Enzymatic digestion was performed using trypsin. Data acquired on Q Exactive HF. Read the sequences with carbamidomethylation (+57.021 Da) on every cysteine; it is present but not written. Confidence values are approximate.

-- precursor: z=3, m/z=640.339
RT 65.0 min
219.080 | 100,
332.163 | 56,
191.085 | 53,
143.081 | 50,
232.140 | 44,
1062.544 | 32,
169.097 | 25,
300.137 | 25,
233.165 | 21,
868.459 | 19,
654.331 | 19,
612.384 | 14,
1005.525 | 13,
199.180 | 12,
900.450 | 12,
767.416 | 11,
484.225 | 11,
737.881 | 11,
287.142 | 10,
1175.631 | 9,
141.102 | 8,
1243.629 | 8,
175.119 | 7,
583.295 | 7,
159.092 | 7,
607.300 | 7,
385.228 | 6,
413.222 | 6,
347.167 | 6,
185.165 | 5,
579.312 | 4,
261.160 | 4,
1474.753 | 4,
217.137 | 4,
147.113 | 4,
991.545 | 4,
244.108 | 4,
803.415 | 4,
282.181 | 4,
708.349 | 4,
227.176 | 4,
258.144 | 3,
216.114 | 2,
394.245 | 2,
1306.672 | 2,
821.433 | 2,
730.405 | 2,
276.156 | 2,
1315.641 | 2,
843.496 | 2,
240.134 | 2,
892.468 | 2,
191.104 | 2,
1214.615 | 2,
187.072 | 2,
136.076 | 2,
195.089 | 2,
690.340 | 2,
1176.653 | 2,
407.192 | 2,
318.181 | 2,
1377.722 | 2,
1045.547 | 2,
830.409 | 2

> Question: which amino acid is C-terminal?
Arginine [R].

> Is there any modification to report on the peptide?
Modifications to report: none.

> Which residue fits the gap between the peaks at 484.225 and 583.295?
Gap: 99.070 | Match: valine (V) | Residue mass: 99.068

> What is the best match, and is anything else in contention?
SMIIPAMLGHTIAVHDGR (almost certain)

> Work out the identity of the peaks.
141.10 internal PA-CO, 169.10 internal PA, 175.12 y1, 191.09 a2, 195.09 internal GH, 199.18 internal II-CO, 219.08 b2, 227.18 internal II, 232.14 y2, 282.18 internal IPA, 300.14 internal PAM, 332.16 b3, 347.17 y3, 413.22 internal IPAM, 484.23 y4, 579.31 y11-H2O²⁺, 583.30 y5, 607.30 internal PAMLGH, 654.33 y6, 737.88 y14²⁺, 767.42 y7, 868.46 y8, 1005.53 y9, 1062.54 y10, 1175.63 y11, 1306.67 y12, 1474.75 y14
Likely also present: FLGWTTGEKPGPELMEK/3 at m/z 640.66, with 147.11 y1, 261.16 b2, 276.16 y2, 318.18 b3, 407.19 y3, 900.45 y8, 1214.62 y11